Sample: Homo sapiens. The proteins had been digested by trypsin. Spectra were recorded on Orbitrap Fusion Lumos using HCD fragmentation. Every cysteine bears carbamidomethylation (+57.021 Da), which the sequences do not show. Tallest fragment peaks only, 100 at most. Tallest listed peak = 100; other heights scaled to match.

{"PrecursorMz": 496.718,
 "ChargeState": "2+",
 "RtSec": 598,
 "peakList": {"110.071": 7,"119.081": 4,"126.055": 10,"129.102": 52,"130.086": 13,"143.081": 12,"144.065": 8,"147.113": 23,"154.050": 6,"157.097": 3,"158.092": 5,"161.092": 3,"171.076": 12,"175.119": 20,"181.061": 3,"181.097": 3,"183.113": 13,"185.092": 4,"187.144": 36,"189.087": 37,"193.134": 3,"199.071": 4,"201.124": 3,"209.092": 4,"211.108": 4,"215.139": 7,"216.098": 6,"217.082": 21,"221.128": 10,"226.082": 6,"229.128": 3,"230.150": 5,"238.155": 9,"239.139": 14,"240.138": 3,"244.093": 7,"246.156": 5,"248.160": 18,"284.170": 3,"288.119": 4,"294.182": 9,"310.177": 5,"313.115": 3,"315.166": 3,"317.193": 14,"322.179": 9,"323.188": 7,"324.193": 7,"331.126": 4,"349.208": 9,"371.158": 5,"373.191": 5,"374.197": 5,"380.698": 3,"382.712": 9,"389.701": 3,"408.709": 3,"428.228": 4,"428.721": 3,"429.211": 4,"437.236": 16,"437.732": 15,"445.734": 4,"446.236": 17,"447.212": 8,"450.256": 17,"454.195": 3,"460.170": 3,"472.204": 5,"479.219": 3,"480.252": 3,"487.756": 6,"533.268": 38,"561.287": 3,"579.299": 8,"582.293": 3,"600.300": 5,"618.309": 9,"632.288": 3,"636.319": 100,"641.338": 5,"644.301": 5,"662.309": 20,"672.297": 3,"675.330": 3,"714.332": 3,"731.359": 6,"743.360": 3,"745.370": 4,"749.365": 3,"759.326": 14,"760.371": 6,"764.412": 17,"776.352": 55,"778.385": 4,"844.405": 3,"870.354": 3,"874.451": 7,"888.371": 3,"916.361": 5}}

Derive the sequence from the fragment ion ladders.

In neutral form, the 2+ precursor at m/z 496.718 has a mass of 991.421 Da.

Reading the y ions from the C-terminus, with water plus a proton (19.018) as the start:
y1 175.119: +156.101 = R
y2 246.156: +71.037 = A
y3 317.193: +71.037 = A
y4 446.236: +129.043 = E
y5 533.268: +87.032 = S
y6 662.309: +129.041 = E
y7 776.352: +114.043 = N
Whole peptide (MH+) minus the last y ion: 216.08 = tentatively D + T, or E + S, order unknown

The b ions, taken from the N-terminus, build up from a proton (1.007):
b2 217.082: +216.075 = tentatively D + T, or E + S, order unknown
b3 331.126: +114.044 = N
b4 460.170: +129.044 = E

These singly charged ions give only part of the sequence: (216.075 Da)NESEAAR.

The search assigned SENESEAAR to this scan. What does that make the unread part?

The gap of 216.075 is SE, calculated 216.075.
Its calculated mass is 991.421 Da, and the precursor gives 991.421.

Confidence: 99%
Peak annotations: 175.119 is y_1; 246.156 is y_2; 317.193 is y_3; 446.236 is y_4; 533.268 is y_5; 662.309 is y_6; 776.352 is y_7; 217.082 is b_2; 331.126 is b_3; 460.170 is b_4; 158.092 is y_1-NH3; 229.128 is y_2-NH3; 428.228 is y_4-H2O; 429.211 is y_4-NH3; 644.301 is y_6-H2O; 759.326 is y_7-NH3; 888.371 is y_8-NH3; 199.071 is b_2-H2O; 313.115 is b_3-H2O; 189.087 is a_2; 288.119 is SEA internal